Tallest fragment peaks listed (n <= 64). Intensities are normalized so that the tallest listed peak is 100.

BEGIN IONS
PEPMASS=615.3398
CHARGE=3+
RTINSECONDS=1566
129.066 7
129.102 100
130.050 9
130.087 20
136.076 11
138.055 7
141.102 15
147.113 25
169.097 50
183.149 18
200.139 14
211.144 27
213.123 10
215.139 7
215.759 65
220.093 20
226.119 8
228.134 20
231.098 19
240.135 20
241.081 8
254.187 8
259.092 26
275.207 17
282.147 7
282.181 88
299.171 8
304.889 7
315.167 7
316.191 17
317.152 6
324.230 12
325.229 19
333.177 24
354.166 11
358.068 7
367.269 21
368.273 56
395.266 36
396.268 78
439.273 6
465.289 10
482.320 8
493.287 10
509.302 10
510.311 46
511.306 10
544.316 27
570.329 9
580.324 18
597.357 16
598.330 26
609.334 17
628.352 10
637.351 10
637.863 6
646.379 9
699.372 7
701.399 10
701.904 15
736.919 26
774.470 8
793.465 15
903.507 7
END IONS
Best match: EEIAKEQLEKEIEKK, probability 99%
Modified residues: none; Molecular formula: C80H138N20O29; Calculated monoisotopic mass: 1842.9939 Da; Matched intensity: 28%; Cleavages seen: 9 of 14; Protein: Serpin domain-containing protein (HERILL_LOCUS15797, A0A7R8V610); Protein positions: 224-238; Observed mass: 1842.998 Da
Fragment annotation:
129.10	y1-H2O
130.09	y1-NH3
147.11	y1
231.10	a2
241.08	b2-H2O
259.09	b2
275.21	y2
354.17	b3-H2O
609.33	p-H2O(3+)
628.35	y10-H2O(2+)
637.35	y10(2+)
646.38	y5
701.40	y11(2+)
701.90	y11(2+)+i
736.92	y12(2+)
774.47	y6
793.47	y13(2+)
903.51	y7

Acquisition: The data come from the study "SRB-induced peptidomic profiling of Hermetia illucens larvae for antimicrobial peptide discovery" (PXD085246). The specimen is from Hermetia illucens. Enzyme: none (no digestion step). Instrument: Q Exactive HF-X (fragmentation by HCD).